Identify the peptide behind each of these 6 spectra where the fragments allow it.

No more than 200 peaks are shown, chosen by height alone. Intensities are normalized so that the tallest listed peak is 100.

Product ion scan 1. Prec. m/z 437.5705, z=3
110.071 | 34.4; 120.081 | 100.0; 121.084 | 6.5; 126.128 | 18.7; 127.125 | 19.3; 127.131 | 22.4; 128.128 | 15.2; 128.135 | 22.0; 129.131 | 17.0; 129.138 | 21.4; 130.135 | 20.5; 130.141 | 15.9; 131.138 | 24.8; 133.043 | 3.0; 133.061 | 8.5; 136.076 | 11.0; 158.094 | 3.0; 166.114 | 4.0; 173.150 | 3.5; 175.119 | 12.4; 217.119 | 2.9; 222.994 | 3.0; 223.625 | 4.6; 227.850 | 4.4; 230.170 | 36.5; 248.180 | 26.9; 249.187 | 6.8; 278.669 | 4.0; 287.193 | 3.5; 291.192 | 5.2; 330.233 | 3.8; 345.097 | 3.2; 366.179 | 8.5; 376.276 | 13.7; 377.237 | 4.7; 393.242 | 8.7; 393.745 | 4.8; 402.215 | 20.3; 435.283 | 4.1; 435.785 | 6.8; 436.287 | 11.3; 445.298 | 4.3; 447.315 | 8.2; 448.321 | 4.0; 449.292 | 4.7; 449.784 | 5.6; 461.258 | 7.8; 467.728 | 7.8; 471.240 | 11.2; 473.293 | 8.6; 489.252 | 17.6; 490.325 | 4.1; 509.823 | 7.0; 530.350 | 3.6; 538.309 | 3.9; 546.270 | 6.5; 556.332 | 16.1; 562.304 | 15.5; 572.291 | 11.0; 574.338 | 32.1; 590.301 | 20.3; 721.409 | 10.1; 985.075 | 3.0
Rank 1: (+229.16)-GDSTFES(-18.01)K(+229.16) (confidence 75%); alternatively (+229.16)-GDSTFE(-18.01)SK(+229.16) (confidence 10%)
These differ only in where the modification sits.
Peak assignments, taking the likeliest candidate:
F immonium	120.081
F immonium+i	121.084
reporter ion	126.128
reporter ion	127.125
reporter ion	127.131
reporter ion	128.128
reporter ion	128.135
reporter ion	129.131
reporter ion	129.138
reporter ion	130.135
reporter ion	130.141
reporter ion	131.138
whole tag	230.170
y3-H2O(2+)	278.669
b1	287.193
y1	376.276
b2	402.215
y2	445.298
a3	461.258
b3-H2O	471.240
b3	489.252
y3-H2O	556.332
a4	562.304
b4-H2O	572.291
y3	574.338
b4	590.301
y4	721.409

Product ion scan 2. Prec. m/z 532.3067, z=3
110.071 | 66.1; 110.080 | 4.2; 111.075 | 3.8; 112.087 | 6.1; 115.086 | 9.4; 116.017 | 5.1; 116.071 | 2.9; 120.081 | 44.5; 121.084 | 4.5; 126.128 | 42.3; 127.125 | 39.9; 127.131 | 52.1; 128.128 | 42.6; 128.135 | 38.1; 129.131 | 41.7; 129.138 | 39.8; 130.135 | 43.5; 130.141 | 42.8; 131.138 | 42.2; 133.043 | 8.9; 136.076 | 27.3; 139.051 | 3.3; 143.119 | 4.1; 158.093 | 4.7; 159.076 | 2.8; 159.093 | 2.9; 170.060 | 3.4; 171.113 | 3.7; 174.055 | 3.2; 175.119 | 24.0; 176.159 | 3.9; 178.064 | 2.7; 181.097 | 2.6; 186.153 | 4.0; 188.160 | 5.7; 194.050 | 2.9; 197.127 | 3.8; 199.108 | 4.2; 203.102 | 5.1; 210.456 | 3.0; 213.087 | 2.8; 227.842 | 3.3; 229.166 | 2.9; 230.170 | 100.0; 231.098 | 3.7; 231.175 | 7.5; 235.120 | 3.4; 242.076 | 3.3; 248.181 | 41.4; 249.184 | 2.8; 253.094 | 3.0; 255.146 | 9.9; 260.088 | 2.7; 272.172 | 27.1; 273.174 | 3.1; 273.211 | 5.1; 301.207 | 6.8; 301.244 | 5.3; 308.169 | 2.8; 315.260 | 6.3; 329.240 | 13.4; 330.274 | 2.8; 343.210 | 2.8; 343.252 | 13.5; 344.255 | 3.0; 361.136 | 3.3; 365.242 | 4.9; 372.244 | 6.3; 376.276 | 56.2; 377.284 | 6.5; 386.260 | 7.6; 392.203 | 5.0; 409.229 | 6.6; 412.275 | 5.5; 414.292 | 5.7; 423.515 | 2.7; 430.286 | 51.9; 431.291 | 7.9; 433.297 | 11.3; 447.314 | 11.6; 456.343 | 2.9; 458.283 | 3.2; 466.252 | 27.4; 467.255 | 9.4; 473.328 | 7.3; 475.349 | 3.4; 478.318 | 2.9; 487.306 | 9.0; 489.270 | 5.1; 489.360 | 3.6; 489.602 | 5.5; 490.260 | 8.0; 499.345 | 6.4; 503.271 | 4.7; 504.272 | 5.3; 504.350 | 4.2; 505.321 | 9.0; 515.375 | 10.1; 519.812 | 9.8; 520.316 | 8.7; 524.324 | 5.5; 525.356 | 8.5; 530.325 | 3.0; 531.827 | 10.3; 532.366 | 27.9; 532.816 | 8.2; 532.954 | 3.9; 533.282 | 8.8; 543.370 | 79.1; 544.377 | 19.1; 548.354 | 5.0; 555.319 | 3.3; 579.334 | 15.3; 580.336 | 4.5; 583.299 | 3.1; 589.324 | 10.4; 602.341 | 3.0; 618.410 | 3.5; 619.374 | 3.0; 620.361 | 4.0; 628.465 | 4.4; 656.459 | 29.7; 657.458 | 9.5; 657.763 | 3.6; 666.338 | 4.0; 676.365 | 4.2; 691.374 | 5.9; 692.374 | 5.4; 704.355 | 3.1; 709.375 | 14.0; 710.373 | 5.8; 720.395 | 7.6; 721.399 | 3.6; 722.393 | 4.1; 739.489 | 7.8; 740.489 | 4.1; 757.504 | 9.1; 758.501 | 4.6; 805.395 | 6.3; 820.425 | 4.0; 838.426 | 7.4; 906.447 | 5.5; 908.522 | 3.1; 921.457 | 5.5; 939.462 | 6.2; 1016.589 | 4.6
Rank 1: unassigned

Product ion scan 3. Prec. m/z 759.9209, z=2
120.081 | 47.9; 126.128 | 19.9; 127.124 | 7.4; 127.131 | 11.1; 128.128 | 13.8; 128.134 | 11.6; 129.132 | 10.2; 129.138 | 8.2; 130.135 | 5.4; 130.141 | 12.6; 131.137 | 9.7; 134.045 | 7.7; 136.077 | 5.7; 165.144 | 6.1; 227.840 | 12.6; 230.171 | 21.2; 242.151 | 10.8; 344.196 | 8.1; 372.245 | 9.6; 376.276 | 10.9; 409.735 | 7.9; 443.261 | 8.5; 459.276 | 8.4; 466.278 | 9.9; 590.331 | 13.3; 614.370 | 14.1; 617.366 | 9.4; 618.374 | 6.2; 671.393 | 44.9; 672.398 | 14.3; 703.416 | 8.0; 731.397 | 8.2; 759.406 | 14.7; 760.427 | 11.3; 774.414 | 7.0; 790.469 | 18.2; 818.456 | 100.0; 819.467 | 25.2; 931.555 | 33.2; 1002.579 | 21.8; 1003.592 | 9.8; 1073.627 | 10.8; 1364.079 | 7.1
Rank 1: (+229.16)-AALEGFLAALQAD (confidence 99%)
Precursor mass error: -1.3 ppm; Backbone bonds with an ion: 8 of 12; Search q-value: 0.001; Peptide ends: one end was not made by the enzyme
Peak assignments:
F immonium	120.081
reporter ion	126.128
reporter ion	127.124
reporter ion	127.131
reporter ion	128.128
reporter ion	128.134
reporter ion	129.132
reporter ion	129.138
reporter ion	130.135
reporter ion	130.141
reporter ion	131.137
y1	134.045
whole tag	230.171
internal-LQ	242.151
b2	372.245
b4	614.370
b5	671.393
b5+i	672.398
a6	790.469
b6	818.456
b7	931.555
b8	1002.579
b8+i	1003.592
b9	1073.627

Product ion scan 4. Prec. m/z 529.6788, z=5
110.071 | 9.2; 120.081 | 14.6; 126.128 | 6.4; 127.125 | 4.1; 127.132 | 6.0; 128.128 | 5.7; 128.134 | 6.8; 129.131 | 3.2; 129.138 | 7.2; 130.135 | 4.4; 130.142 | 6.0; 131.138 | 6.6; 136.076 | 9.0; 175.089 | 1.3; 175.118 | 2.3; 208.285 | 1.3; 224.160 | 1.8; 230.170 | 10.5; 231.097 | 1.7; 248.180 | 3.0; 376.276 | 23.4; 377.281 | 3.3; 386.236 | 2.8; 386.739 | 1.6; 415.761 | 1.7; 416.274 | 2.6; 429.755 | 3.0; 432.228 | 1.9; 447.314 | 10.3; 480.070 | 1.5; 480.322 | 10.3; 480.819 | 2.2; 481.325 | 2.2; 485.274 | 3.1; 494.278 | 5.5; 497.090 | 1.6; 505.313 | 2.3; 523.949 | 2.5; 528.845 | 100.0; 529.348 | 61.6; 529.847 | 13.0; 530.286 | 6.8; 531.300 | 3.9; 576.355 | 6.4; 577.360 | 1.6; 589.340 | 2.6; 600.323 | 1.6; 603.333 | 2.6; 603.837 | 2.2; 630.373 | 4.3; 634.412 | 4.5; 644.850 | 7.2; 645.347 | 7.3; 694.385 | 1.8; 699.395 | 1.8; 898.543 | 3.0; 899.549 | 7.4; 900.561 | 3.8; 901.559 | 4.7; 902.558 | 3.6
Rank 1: (+229.16)-KLYHSEAFTVNFGDTEEAK(+229.16) (confidence 70%); alternatively K(+229.16)LYHSEAFTVNFGDTEEAK(+229.16) (confidence 20%)
These differ only in where the modification sits.
Peak assignments, taking the likeliest candidate:
H immonium	110.071
F immonium	120.081
reporter ion	126.128
reporter ion	127.125
reporter ion	127.132
reporter ion	128.128
reporter ion	128.134
reporter ion	129.131
reporter ion	129.138
reporter ion	130.135
reporter ion	130.142
reporter ion	131.138
Y immonium	136.076
y2(2+)	224.160
whole tag	230.170
internal-TE	231.097
y1	376.276
y1+i	377.281
b4(2+)	386.236
b4(2+)+i	386.739
b5(2+)	429.755
y2	447.314
b6-H2O(2+)	485.274
b6(2+)	494.278
y3	576.355
y3+i	577.360
b8(2+)	603.333
b8(2+)+i	603.837
b3	634.412
b9-H2O(2+)	644.850
b9-NH3(2+)	645.347
b10-H2O(2+)	694.385

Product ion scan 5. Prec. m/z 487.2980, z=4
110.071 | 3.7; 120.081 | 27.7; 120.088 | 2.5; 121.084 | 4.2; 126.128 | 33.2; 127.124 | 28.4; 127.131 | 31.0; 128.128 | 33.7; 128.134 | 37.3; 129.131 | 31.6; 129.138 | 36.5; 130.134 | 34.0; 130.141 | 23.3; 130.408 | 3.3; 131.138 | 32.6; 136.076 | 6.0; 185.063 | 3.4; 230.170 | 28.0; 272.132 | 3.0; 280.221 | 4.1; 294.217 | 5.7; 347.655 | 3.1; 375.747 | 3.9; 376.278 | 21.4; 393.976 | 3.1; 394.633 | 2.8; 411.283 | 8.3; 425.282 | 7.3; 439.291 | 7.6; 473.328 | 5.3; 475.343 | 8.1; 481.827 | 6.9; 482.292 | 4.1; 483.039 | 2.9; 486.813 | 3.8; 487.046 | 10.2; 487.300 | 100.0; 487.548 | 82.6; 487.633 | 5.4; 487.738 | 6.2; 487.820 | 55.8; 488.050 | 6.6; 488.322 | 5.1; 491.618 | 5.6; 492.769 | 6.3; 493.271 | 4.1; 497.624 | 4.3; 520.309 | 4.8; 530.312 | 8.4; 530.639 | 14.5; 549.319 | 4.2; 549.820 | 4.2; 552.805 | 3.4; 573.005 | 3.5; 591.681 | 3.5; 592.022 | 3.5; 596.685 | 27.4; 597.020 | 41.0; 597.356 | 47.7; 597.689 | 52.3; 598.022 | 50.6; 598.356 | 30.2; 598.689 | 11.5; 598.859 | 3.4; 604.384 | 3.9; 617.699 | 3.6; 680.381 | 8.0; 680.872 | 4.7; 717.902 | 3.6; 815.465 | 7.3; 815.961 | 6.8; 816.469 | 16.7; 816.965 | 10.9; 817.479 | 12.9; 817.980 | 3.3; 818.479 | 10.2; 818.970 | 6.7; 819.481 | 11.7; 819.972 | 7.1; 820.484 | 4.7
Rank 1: (+229.16)-K(+229.16)YVLPNFEVK(+229.16) with a sodium ion in place of a proton (+21.982 Da); the site is not settled (confidence 90%)
Peak assignments:
F immonium	120.081
F immonium+i	121.084
reporter ion	126.128
reporter ion	127.124
reporter ion	127.131
reporter ion	128.128
reporter ion	128.134
reporter ion	129.131
reporter ion	129.138
reporter ion	130.134
reporter ion	130.141
reporter ion	131.138
Y immonium	136.076
whole tag	230.170
b1(2+)	294.217
b2(2+)	375.747
y1	376.278
b3(2+)	425.282
y2	475.343
b4(2+)	481.827
precursor-NH3(4+)	483.039
precursor(4+)	487.300
precursor(4+)+i	487.548
y6(2+)	492.769
y6(2+)+i	493.271
y7(2+)	549.319
y7(2+)+i	549.820
y9(2+)	680.381

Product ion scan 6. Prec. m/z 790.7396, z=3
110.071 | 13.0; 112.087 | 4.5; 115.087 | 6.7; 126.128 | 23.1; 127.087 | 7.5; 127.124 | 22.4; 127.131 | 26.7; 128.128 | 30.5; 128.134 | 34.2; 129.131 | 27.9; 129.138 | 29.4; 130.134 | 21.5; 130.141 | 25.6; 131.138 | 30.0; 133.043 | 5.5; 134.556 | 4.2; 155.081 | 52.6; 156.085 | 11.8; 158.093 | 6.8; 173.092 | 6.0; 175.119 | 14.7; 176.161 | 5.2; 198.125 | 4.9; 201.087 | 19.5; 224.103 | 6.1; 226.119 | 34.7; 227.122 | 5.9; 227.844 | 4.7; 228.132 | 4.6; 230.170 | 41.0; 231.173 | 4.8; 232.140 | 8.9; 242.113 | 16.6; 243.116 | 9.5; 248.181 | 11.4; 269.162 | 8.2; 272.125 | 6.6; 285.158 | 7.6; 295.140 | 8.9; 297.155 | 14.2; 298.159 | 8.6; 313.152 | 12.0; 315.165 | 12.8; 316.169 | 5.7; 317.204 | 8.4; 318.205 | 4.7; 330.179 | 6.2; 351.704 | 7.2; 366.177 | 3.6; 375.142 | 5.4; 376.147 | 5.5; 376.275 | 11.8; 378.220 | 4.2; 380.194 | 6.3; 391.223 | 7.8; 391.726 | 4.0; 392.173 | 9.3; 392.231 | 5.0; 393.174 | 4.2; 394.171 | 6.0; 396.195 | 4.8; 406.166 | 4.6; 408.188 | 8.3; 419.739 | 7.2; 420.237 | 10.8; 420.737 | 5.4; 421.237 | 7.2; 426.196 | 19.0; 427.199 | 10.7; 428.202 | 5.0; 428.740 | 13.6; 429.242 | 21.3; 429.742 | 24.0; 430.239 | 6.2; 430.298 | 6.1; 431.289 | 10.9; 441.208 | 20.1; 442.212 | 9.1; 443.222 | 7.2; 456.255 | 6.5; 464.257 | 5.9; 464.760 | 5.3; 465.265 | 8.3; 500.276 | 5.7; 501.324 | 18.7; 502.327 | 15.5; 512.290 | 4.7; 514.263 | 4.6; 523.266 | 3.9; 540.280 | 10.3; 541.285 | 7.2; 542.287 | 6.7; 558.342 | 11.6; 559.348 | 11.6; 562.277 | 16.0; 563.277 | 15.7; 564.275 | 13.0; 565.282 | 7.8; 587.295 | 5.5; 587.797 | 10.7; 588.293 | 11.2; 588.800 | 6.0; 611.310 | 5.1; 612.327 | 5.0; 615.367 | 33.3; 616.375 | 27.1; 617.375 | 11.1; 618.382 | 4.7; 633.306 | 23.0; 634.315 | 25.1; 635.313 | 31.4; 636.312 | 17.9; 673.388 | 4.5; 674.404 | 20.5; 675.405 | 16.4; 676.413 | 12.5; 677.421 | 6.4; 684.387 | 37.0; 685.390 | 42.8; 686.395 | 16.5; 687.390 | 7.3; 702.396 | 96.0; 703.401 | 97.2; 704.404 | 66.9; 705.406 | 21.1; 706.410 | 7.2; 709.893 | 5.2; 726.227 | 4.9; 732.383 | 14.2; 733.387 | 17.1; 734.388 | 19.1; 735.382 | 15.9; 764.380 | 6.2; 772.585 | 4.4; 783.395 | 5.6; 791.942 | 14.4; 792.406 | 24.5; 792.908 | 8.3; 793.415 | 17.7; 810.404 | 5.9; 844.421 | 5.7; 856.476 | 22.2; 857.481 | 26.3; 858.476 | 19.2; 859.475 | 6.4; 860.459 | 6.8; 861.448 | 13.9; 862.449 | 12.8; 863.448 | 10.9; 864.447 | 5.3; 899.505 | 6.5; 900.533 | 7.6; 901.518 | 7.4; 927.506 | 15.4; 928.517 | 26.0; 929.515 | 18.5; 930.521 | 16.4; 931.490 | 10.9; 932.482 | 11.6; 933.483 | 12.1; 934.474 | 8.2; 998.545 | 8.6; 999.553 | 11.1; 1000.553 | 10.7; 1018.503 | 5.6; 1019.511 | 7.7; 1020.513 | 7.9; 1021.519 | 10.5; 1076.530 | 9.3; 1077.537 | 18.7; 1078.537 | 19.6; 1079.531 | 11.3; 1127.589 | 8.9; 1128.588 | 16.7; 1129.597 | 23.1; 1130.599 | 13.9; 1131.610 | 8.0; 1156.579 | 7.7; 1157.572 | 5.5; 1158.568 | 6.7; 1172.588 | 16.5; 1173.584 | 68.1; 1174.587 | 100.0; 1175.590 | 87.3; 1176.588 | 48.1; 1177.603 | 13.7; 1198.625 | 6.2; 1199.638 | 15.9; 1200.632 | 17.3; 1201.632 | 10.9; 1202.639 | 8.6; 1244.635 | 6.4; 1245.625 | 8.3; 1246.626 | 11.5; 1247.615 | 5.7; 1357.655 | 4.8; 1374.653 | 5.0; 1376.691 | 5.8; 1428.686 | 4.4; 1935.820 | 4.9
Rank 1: (+229.16)-SLAGGSPGAAEAPGSAQVAGLC(+57.02)GR (confidence 99%)
Precursor mass error: +0.4 ppm; Backbone bonds with an ion: 18 of 23; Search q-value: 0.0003; Peptide ends: one end was not made by the enzyme
Peak assignments:
R-NH3 immonium	112.087
reporter ion	126.128
reporter ion	127.124
reporter ion	127.131
reporter ion	128.128
reporter ion	128.134
reporter ion	129.131
reporter ion	129.138
reporter ion	130.134
reporter ion	130.141
reporter ion	131.138
C(cam) immonium	133.043
y1-NH3	158.093
y1	175.119
internal-GSP-H2O	224.103
internal-PGA	226.119
internal-PGA+i	227.122
internal-VAG	228.132
whole tag	230.170
whole tag+i	231.173
y2	232.140
internal-GSP	242.113
internal-AAE	272.125
internal-PGAA	297.155
internal-SPGA	313.152
b1	317.204
y3-NH3	375.142
y3	392.173
y3+i	393.174
internal-PGAAE	426.196
internal-PGAAE+i	427.199
internal-PGAAE+2i	428.202
internal-PGSAQ	441.208
internal-PGSAQ+i	442.212
b3	501.324
internal-PGSAQV	540.280
internal-PGSAQV+i	541.285
b4	558.342
y5	562.277
b5	615.367
b5+i	616.375
b5+2i	617.375
b5+3i	618.382
y6	633.306
a6	674.404
a6+i	675.405
a6+2i	676.413
a6+3i	677.421
b6-H2O	684.387
b6	702.396
y7	732.383
b8	856.476
b9	927.506
y9	931.490
b10	998.545
y10	1018.503
b11	1127.589
y12	1172.588
b12	1198.625

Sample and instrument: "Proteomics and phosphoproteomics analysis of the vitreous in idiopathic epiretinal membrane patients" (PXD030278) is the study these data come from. The sample was sourced from Homo sapiens. Conditions of this sample: material: vitreous humor. The digestion used trypsin. The instrument in this experiment was Orbitrap Exploris 480; ions were fragmented by HCD.